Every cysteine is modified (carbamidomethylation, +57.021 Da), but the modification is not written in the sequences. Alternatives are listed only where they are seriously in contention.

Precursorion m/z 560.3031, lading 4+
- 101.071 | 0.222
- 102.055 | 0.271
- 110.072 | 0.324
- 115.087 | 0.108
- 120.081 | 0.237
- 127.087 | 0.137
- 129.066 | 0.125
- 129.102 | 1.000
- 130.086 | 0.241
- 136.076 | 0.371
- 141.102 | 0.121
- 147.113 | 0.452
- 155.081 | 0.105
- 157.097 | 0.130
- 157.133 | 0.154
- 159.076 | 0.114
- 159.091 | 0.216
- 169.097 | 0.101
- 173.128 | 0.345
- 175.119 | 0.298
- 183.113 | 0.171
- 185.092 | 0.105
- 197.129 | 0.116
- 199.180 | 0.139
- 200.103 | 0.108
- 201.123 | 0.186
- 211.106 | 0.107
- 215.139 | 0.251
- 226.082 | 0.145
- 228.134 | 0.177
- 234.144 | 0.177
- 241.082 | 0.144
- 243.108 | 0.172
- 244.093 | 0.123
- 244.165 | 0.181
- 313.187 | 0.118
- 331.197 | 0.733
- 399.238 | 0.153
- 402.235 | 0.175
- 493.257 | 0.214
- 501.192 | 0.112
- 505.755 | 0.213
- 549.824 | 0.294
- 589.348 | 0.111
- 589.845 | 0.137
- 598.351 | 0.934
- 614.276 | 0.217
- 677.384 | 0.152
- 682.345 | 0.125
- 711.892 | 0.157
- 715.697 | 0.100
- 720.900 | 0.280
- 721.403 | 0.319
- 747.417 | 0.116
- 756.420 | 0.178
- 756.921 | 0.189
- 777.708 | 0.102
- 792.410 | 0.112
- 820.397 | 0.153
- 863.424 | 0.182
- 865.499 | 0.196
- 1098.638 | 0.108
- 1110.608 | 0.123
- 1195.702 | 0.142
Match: INQEELASGTPPARFPKAPSK, probability 99%
Mods: none; Chemical formula: C99H160N28O31; Calculated mass: 2237.1804 Da; Matched intensity: 61%; Backbone bonds with an ion: 11 of 20; Protein: FYN-binding protein 1 (FYB1, O15117); Protein positions: 299-319; Taxon: Homo sapiens; Neutral mass: 2237.183 Da; Residues whose order the peaks leave open: I1-N2, Q3-E5, G9-T10, P12-K17
Peak identities: 129.102 y1-H2O, 598.351 y11^2, 331.197 y3, 147.113 y1, 721.403 y14^2 isotope, 549.824 y10^2, 720.900 y14^2, 102.055 imm(E), 130.086 y1-NH3, 120.081 imm(F), 101.071 imm(Q), 614.276 b5, 756.921 y15^2 isotope, 756.420 y15^2, 228.134 b2, 234.144 y2, 402.235 y4, 243.108 int. NQ, 711.892 y14-H2O^2, 399.238 y11^3, 677.384 y13^2, 1195.702 y11, 589.845 y11-H2O^2 isotope, 157.097 y3-H2O^2, 141.102 int. PA-CO, 313.187 y3-H2O, 747.417 y15-H2O^2, 159.076 int. AS, 501.192 int. NQEE, 589.348 y11-H2O^2, 1098.638 y10, 211.106 b2-NH3, 185.092 int. PS, 169.097 int. PA

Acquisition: Biological source: Homo sapiens. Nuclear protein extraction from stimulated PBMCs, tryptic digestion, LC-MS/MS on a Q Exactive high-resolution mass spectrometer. The sample: material: peripheral blood mononuclear cells; treatment: inflammatory stimulation; extract: nuclear proteins; method: Q Exactive LC-MS/MS. Protein digestion was performed with trypsin. For these spectra the fragmentation method was HCD.